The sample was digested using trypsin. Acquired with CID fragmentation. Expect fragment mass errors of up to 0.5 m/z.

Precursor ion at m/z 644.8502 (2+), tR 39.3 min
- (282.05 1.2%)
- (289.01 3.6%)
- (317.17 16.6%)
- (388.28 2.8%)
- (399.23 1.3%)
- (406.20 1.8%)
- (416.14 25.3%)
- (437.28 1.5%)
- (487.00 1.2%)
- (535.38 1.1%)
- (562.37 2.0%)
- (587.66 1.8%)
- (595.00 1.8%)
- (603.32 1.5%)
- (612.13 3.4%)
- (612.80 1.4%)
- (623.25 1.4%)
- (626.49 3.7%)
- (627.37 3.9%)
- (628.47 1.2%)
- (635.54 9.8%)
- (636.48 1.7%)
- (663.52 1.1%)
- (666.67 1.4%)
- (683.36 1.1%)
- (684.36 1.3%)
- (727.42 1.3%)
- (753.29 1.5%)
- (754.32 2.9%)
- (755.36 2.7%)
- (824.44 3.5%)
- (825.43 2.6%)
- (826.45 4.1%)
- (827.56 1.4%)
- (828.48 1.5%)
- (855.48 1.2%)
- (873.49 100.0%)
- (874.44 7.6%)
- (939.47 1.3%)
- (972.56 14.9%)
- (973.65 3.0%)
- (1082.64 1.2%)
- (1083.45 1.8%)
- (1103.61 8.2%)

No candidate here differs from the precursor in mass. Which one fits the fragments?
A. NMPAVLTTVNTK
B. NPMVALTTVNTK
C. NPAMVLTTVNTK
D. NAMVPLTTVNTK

Choose D, NAMVPLTTVNTK. Matched ions (b and y): 7 for A, 7 for B, 7 for C and 14 for D.

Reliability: 99%
Matched peaks:
ion	m/z
a3	289.01
b3	317.17
a4	388.28
b4	416.14
y5	562.37
b6	626.49
precursor-18^2	635.54
b7	727.42
b8	828.48
y8	873.49
y8 iso1	874.44
y9	972.56
y9 iso1	973.65
y10	1103.61